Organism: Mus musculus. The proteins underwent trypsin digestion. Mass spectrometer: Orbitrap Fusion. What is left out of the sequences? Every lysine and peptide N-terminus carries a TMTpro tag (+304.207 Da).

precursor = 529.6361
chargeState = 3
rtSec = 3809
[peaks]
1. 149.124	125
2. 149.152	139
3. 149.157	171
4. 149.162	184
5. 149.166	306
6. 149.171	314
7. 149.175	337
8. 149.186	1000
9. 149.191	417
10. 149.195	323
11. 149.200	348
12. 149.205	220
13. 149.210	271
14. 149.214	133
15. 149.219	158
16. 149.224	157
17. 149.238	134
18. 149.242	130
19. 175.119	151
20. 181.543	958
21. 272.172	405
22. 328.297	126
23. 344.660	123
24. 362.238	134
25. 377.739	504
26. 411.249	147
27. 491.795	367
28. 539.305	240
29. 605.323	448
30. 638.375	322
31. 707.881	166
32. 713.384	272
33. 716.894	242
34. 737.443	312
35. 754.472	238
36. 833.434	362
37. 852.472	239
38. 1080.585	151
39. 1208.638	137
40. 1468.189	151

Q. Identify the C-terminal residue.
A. The residue is arginine (R).

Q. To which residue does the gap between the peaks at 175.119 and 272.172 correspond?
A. A residue mass of 97.053, that of proline (P), matches the observed gap of 97.053.

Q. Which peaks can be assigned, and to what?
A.
  175.12 y1
  272.17 y2
  754.47 y6
  377.74 y6^2
  491.80 y8^2
  362.24 b1
  605.32 b3
  833.43 b5
  411.25 y3-17
  539.31 y4-17
  638.38 y5-17
  737.44 y6-17
  852.47 y7-17
  1080.59 y9-17
  1208.64 y10-17

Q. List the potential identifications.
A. GQDLDVVQRPR
Confidence: 0.99
Could also be: none

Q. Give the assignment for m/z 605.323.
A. The m/z 605.323 peak is b3, meaning the first 3 residues (GQD), charge 1+.

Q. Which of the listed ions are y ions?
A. y1, y2, y6 and y8.

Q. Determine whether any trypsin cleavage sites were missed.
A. No.

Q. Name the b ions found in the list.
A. b1, b3 and b5.